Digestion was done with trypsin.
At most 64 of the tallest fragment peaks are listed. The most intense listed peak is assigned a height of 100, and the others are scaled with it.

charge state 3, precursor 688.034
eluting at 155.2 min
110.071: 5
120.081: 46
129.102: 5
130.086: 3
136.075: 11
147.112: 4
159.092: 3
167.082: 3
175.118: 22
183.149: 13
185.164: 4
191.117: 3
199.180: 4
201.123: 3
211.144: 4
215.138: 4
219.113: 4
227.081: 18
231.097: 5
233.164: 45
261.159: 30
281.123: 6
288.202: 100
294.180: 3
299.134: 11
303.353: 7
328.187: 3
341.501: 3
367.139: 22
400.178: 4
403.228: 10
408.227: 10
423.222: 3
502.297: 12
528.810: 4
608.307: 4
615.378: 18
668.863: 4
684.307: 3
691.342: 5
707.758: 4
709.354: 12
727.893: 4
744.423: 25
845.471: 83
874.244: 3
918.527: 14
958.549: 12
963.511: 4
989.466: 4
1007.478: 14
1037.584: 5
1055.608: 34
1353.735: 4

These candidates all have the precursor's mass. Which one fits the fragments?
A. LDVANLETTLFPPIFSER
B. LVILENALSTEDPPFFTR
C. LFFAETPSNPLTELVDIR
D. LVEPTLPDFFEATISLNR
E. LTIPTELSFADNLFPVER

Candidate C. Totals of matched b and y ions: 3 for A, 1 for B, 16 for C, 1 for D and 3 for E.

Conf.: 0.99
Explained peaks: y1 (175.118); y2 (288.202); y3 (403.228); y4 (502.297); y5 (615.378); y6 (744.423); y7 (845.471); y8 (958.549); y9 (1055.608); y12 (1353.735); y13(2+) (727.893); b2 (261.159); b3 (408.227); b5 (608.307); b6 (709.354); b9 (1007.478); y12-17(2+) (668.863); b6-18 (691.342); b9-18 (989.466); a2 (233.164); internal PL-28 (183.149); internal FA-28 (191.117); internal PL (211.144); internal LT (215.138); internal FA (219.113); internal ET (231.097); internal PSN-18 (281.123); internal PSN (299.134); internal LVD (328.187); internal TPSN (400.178); Imm-F (120.081)